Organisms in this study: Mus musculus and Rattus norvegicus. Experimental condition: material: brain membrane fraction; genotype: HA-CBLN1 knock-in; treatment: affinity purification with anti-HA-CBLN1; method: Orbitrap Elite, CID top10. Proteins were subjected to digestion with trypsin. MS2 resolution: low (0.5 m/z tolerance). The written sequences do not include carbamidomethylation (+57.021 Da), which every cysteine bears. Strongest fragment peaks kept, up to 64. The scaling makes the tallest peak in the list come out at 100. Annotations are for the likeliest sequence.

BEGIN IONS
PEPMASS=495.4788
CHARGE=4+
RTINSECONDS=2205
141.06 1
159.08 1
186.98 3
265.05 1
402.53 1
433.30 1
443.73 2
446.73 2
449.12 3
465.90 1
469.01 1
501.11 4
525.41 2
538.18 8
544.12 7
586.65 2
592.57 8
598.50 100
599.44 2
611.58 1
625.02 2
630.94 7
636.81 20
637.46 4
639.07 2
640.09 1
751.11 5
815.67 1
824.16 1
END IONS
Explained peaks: b2 = 186.98 | y7^2 = 443.73 | y12^3 = 501.11 | y8^2 = 525.41 | y13^3 = 544.12 | y14-H2O^3 = 592.57 | y15^3 = 636.81 | y12^2 = 751.11
Best candidate: ADYESHNLYTCE(+14.02)VVHK
How sure: likely, 75%
Precursor neutral mass: 1977.886 Da